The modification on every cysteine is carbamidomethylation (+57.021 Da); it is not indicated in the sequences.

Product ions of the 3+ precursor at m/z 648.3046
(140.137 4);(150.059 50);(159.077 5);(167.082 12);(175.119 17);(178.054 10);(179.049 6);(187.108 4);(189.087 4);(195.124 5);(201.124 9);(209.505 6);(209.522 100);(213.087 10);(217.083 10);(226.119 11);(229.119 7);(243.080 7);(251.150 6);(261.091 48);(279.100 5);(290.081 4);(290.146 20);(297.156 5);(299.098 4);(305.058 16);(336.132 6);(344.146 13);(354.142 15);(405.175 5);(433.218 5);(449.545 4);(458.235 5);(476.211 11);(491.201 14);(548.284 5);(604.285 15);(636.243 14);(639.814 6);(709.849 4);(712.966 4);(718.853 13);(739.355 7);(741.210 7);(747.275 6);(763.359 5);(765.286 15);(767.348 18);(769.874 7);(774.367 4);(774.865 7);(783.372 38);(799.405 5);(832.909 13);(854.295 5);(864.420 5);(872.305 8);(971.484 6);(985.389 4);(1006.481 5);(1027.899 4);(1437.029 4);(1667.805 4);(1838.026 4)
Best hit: SEHHLYKPQASSAEVEM [high, 99%]
Modifications: none
Molecular formula: C83H127N23O29S
Calculated mass: 1941.8891 Da
Precursor mass error: +1.5 ppm
Explained intensity: 40%
Marked peaks:
(140.137 4) [?];(150.059 50) [y1];(159.077 5) [?];(167.082 12) [?];(175.119 17) [?];(178.054 10) [?];(179.049 6) [?];(187.108 4) [?];(189.087 4) [a2];(195.124 5) [?];(201.124 9) [?];(209.505 6) [?];(209.522 100) [?];(213.087 10) [?];(217.083 10) [b2];(226.119 11) [?];(229.119 7) [?];(243.080 7) [?];(251.150 6) [?];(261.091 48) [y2-18];(279.100 5) [y2];(290.081 4) [?];(290.146 20) [?];(297.156 5) [internal PQA];(299.098 4) [?];(305.058 16) [?];(336.132 6) [b3-18];(344.146 13) [?];(354.142 15) [b3];(405.175 5) [?];(433.218 5) [?];(449.545 4) [?];(458.235 5) [?];(476.211 11) [?];(491.201 14) [b4];(548.284 5) [?];(604.285 15) [b5];(636.243 14) [?];(639.814 6) [b11^2];(709.849 4) [b13-18^2];(712.966 4) [?];(718.853 13) [b13^2];(739.355 7) [a6];(741.210 7) [?];(747.275 6) [?];(763.359 5) [?];(765.286 15) [?];(767.348 18) [b6];(769.874 7) [?];(774.367 4) [b14-18^2];(774.865 7) [b14-17^2];(783.372 38) [b14^2];(799.405 5) [?];(832.909 13) [b15^2];(854.295 5) [?];(864.420 5) [?];(872.305 8) [?];(971.484 6) [?];(985.389 4) [?];(1006.481 5) [?];(1027.899 4) [?];(1437.029 4) [?];(1667.805 4) [?];(1838.026 4) [?]

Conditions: Origin (species): Mus musculus. Sample conditions: material: cerebrospinal fluid. Protease used: trypsin. MS2 spectra: HCD, acquired on Q Exactive HF.